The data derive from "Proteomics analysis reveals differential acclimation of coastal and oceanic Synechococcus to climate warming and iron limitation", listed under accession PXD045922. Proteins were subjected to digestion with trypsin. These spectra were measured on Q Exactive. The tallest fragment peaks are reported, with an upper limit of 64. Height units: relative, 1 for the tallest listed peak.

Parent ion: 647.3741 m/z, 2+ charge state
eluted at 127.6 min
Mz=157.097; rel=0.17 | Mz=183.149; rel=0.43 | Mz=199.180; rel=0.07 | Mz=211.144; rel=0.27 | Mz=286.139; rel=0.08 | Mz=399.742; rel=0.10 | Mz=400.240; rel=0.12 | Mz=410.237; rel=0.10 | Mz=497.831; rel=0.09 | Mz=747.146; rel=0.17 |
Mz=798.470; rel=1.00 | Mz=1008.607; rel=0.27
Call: VGEPLPLAQLEK
Conf.: 90%
Chemical formula: C59H100N14O18
Calculated monoisotopic mass: 1292.7340 Da
Precursor error: -0.3 ppm
Backbone bonds with an ion: 3 of 11
Order not fixed by the main ion series: V1-G2, P4-L5, P6-K12
Identified fragments:
ion	m/z
b2	157.097
int(PL-CO)	183.149
int(PL)	211.144
b3	286.139
y7++	399.742
int(PLAQ)	410.237
y7	798.470
y9	1008.607